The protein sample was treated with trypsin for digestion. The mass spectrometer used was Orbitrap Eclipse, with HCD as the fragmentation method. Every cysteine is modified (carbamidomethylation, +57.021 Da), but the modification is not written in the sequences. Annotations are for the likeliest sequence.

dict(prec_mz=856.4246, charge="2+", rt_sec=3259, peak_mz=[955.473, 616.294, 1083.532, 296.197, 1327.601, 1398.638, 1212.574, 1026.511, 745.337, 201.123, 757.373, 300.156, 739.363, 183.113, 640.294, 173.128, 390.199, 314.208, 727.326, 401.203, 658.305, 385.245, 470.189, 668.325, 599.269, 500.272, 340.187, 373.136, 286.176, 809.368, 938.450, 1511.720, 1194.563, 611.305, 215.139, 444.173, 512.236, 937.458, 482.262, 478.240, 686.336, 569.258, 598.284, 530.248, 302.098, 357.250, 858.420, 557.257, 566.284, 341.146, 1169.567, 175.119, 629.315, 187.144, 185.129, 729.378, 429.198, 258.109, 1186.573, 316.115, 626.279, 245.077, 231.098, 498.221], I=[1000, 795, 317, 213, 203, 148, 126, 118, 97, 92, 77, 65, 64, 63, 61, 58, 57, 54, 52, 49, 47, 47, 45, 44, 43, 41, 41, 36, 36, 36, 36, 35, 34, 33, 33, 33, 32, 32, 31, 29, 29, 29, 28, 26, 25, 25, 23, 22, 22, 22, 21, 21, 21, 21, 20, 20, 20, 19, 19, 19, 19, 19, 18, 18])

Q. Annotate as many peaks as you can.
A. y3+ = 390.199, y5+ = 616.294, y6+ = 745.337, y7+ = 858.420, y8+ = 955.473, y8++ = 478.240, y9+ = 1026.511, y10+ = 1083.532, y11+ = 1212.574, y12+ = 1327.601, y13+ = 1398.638, y14+ = 1511.720, b2+ = 201.123, b3+ = 314.208, b4+ = 385.245, b5+ = 500.272, b6+ = 629.315, b7+ = 686.336, b8+ = 757.373, y5-H2O+ = 598.284, y5-NH3+ = 599.269, y6-H2O+ = 727.326, y8-H2O+ = 937.458, y8-NH3+ = 938.450, y11-H2O+ = 1194.563, b2-H2O+ = 183.113, b3-H2O+ = 296.197, b5-H2O+ = 482.262, b6-H2O+ = 611.305, b7-H2O+ = 668.325, b8-H2O+ = 739.363, a2+ = 173.128, a4+ = 357.250, a8+ = 729.378, internal-LA = 185.129, internal-TL-CO = 187.144, internal-TL = 215.139, internal-DE = 245.077, internal-EGA = 258.109, internal-TLA = 286.176, internal-LAD = 300.156, internal-DEG = 302.098, internal-ADE = 316.115, internal-PLE = 340.187, internal-PEN = 341.146, internal-ENE = 373.136, internal-TLAD = 401.203, internal-LADE = 429.198, internal-EPEN = 470.189, internal-PLEPE = 566.284

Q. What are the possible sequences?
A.
  VTLADEGAPLEPENEK (confidence 0.99)